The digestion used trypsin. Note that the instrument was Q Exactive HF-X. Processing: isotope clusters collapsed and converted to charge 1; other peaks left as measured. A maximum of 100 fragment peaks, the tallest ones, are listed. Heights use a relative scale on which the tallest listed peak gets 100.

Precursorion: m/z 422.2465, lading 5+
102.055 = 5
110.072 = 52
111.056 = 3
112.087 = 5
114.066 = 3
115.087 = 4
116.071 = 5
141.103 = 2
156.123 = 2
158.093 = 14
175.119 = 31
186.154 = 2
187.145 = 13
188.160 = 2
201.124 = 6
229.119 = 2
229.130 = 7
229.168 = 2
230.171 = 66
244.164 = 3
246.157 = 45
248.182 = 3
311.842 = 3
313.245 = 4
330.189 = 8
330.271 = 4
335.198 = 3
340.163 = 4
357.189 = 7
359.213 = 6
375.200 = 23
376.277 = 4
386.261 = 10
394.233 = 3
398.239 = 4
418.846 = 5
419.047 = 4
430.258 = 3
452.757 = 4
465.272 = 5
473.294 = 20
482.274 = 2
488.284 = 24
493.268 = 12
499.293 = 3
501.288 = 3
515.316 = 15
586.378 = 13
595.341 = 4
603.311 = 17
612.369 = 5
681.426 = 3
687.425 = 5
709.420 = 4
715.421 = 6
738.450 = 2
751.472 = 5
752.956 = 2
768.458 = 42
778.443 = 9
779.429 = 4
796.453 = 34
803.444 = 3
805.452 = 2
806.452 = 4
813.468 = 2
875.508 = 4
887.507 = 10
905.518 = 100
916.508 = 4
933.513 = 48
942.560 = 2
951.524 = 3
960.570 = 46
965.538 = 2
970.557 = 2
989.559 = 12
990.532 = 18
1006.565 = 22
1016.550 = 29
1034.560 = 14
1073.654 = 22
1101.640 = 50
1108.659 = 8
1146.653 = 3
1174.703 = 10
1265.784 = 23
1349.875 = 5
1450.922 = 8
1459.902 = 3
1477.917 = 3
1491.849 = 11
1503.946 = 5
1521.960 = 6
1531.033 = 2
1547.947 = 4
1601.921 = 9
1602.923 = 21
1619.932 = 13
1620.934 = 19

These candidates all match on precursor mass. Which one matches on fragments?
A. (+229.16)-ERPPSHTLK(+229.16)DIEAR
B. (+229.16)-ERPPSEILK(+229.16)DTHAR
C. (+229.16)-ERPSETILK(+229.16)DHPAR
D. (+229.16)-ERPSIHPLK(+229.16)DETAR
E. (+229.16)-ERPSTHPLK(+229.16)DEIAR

Selected: A, (+229.16)-ERPPSHTLK(+229.16)DIEAR. Match counts for b and y ions: 19 for A, 8 for B, 6 for C, 6 for D and 13 for E.

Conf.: 99%
Ions assigned:
102.055 → immonium E
110.072 → immonium H
112.087 → immonium R-NH3
158.093 → y1-NH3+
175.119 → y1+
201.124 → DI-CO internal
229.119 → DI internal
229.130 → y2-NH3+
230.171 → tag ion
246.157 → y2+
311.842 → b6+++
357.189 → y3-H2O+
359.213 → b1+
375.200 → y3+
418.846 → precursor-NH3^5
419.047 → precursor-NH3^5 iso1
473.294 → K(+229.16)D internal
488.284 → y4+
499.293 → y11+++
515.316 → b2+
586.378 → LK(+229.16)D internal
595.341 → b3-NH3+
603.311 → y5+
612.369 → b3+
681.426 → a4+
687.425 → TLK(+229.16)D internal
709.420 → b4+
715.421 → K(+229.16)DIE internal
752.956 → b9++
768.458 → a5+
778.443 → b5-H2O+
779.429 → b5-NH3+
796.453 → b5+
905.518 → a6+
933.513 → b6+
942.560 → y6-H2O+
960.570 → y6+
1006.565 → a7+
1016.550 → b7-H2O+
1034.560 → b7+
1073.654 → y7+
1174.703 → y8+
1601.921 → b10-H2O+
1619.932 → b10+
1620.934 → b10+ iso1